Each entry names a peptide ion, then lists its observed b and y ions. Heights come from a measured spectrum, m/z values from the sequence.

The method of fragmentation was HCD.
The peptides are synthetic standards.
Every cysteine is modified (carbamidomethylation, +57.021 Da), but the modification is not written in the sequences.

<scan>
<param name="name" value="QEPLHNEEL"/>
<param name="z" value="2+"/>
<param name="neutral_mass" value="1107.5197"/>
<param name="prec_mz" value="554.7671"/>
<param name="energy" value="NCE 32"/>
<mzs>132.102 258.108 261.145 355.161 360.177 390.187 424.698 426.217 489.220 504.230 605.304 641.289 719.347 754.373 848.390 851.426 977.432 980.468</mzs>
<intensities>60 50 7 2 2 2 4 15 12 7 5 52 4 8 5 100 5 3</intensities>
<annotation>"y1" "b2" "y2" "b3" "b6^2+" "y3" "b7^2+" "y7^2+" "b8^2+" "y4" "b5" "y5" "b6" "y6" "b7" "y7" "b8" "y8"</annotation>
</scan>

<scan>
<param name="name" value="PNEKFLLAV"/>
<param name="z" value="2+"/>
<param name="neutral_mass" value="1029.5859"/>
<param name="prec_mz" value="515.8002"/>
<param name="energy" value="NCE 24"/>
<mzs>118.086 189.123 212.103 302.207 341.146 365.200 421.742 457.261 469.241 616.309 690.455 729.393 819.497 842.477 913.514 933.540</mzs>
<intensities>35 71 16 8 9 5 35 100 10 11 10 34 26 82 45 24</intensities>
<annotation>"y1" "y2" "b2" "y3" "b3" "b6^2+" "b7^2+" "b8^2+" "b4" "b5" "y6" "b6" "y7" "b7" "b8" "y8"</annotation>
</scan>

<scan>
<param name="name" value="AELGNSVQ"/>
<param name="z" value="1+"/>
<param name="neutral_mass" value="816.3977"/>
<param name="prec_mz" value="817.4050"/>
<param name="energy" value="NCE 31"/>
<mzs>147.076 201.087 246.145 314.171 371.193 485.235 572.267 617.325 671.336</mzs>
<intensities>99 100 52 40 45 20 72 31 33</intensities>
<annotation>"y1" "b2" "y2" "b3" "b4" "b5" "b6" "y6" "b7"</annotation>
</scan>

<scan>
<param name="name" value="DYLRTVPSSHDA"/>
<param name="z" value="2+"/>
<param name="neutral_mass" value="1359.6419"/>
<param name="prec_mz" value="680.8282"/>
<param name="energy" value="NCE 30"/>
<mzs>205.082 279.098 342.141 374.703 423.229 429.173 485.241 510.261 516.205 541.783 548.283 578.791 613.258 623.315 636.304 649.330 712.326 748.399 813.374 845.452 932.484 969.475 1019.516 1082.559 1156.575</mzs>
<intensities>3 6 31 2 2 9 2 1 5 2 5 33 42 22 100 8 3 60 3 3 18 1 69 2 2</intensities>
<annotation>"y2" "b2" "y3" "b6^2+" "b7^2+" "y4" "y9^2+" "b9^2+" "y5" "y10^2+" "b4" "b10^2+" "y6" "y11^2+" "b11^2+" "b5" "y7" "b6" "y8" "b7" "b8" "y9" "b9" "y10" "b10"</annotation>
</scan>

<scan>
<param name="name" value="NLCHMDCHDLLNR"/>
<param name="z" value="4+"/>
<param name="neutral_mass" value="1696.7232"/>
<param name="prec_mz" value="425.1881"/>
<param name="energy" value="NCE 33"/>
<mzs>175.119 228.134 289.162 315.682 384.212 402.246 437.529 464.227 490.873 515.330 521.740 528.567 587.261 630.357 655.790 767.416 927.447 1042.474 1173.514</mzs>
<intensities>62 9 79 5 32 84 30 50 44 85 28 3 43 100 22 11 5 10 4</intensities>
<annotation>"y1" "b2" "y2" "y5^2+" "y6^2+" "y3" "y10^3+" "y7^2+" "y11^3+" "y4" "y8^2+" "y12^3+" "y9^2+" "y5" "y10^2+" "y6" "y7" "y8" "y9"</annotation>
</scan>

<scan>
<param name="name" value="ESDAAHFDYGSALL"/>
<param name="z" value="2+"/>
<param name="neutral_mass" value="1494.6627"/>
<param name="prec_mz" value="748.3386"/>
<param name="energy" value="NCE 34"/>
<mzs>132.102 217.082 245.186 332.109 403.146 437.172 474.183 518.704 547.215 590.731 611.242 626.249 758.310 873.337 1036.401 1093.422 1180.454 1251.491 1364.575</mzs>
<intensities>28 7 100 4 4 2 10 3 6 7 67 2 46 64 40 39 54 75 8</intensities>
<annotation>"y1" "b2" "y2" "b3" "b4" "b8^2+" "b5" "b9^2+" "b10^2+" "b11^2+" "b6" "b12^2+" "b7" "b8" "b9" "b10" "b11" "b12" "b13"</annotation>
</scan>

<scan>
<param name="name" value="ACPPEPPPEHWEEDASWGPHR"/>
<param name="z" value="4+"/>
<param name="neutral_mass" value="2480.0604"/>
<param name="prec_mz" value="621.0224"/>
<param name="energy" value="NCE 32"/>
<mzs>175.119 205.119 232.075 233.630 326.669 370.185 405.704 409.231 466.252 610.605 642.955 652.331 685.300 718.321 739.363 750.672 810.401 866.877 915.403 925.427 963.930 1054.470 1183.513 1369.592</mzs>
<intensities>26 13 75 27 19 7 5 51 100 8 58 46 19 7 33 79 31 8 47 20 91 22 26 7</intensities>
<annotation>"y1" "y3^2+" "b2" "y4^2+" "y5^2+" "y6^2+" "y7^2+" "y3" "y4" "y15^3+" "y16^3+" "y5" "y11^2+" "y18^3+" "y6" "y19^3+" "y7" "y14^2+" "y15^2+" "y8" "y16^2+" "y9" "y10" "y11"</annotation>
</scan>

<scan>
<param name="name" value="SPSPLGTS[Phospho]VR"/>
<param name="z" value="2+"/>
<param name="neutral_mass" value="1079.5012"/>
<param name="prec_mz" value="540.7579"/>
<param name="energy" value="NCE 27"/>
<mzs>175.119 185.092 272.124 274.187 405.199 448.716 482.261 497.242 539.282 599.255 712.339 809.392 896.424</mzs>
<intensities>16 85 46 24 82 42 13 19 7 44 19 100 48</intensities>
<annotation>"y1" "b2" "b3" "y2" "y7^2+" "y8^2+" "b5" "y9^2+" "b6" "y5" "y6" "y7" "y8"</annotation>
</scan>

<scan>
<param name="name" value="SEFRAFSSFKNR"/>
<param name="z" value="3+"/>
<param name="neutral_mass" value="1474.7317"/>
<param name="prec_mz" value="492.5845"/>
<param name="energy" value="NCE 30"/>
<mzs>175.119 209.132 217.082 282.666 289.162 296.148 326.182 369.698 417.257 443.233 478.751 520.251 556.802 564.325 591.289 630.336 651.357 694.857 738.389 825.389 885.458 912.421 1059.489</mzs>
<intensities>32 6 29 23 26 3 16 13 65 6 3 6 6 39 26 100 35 19 39 13 6 16 3</intensities>
<annotation>"y1" "y3^2+" "b2" "y4^2+" "y2" "b5^2+" "y5^2+" "y6^2+" "y3" "y7^2+" "y8^2+" "b4" "y9^2+" "y4" "b5" "y10^2+" "y5" "y11^2+" "y6" "b7" "y7" "b8" "b9"</annotation>
</scan>

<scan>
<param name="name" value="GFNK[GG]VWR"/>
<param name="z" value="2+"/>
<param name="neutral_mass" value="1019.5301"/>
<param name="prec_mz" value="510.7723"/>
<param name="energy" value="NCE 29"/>
<mzs>175.119 205.097 319.140 351.706 361.198 408.727 460.267 482.262 561.278 660.346 702.405 816.448 846.426</mzs>
<intensities>42 22 6 12 89 35 92 25 14 12 49 100 5</intensities>
<annotation>"y1" "b2" "b3" "y4^2+" "y2" "y5^2+" "y3" "y6^2+" "b4" "b5" "y4" "y5" "b6"</annotation>
</scan>